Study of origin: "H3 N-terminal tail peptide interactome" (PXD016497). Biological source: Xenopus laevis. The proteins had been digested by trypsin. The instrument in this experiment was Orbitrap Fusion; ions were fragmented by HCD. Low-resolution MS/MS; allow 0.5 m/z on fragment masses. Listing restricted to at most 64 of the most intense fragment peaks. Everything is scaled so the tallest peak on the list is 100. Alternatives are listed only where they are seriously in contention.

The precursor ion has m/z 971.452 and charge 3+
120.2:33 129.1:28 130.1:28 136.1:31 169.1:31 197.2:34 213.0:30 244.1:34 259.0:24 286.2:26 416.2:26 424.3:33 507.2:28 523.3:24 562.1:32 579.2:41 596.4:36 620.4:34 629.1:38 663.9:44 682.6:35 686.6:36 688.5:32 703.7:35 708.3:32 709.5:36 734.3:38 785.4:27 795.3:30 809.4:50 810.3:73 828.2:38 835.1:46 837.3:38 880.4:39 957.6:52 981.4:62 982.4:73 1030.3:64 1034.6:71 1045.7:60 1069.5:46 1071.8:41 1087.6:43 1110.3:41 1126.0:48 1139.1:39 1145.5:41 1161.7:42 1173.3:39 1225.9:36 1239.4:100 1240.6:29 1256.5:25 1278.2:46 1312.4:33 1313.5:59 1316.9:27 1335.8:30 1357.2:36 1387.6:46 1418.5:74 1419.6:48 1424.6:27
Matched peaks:
m/z 416.2: y3
m/z 708.3: y5
m/z 809.4: y6
m/z 880.4: y7
m/z 981.4: y8
m/z 1239.4: y10
m/z 620.4: y10++
m/z 1069.5: b9
m/z 1312.4: b11
m/z 837.3: b14++
m/z 286.2: y2-NH3
m/z 579.2: y4 or b5
m/z 957.6: b16-H2O++ or y16++
m/z 136.1: imm Y
m/z 1240.6: y10 M+1
Proposed sequence: IGFFNQQYADQLTM(ox)EETATEYLQR, high, 99%
Elemental formula: C128H190N32O44S; Bonds covered: 8 of 23; Neutral mass: 2911.334 Da; Order not shown by the fragments: I1-A9, D10-Q11, L12-M14, E20-Y21, L22-R24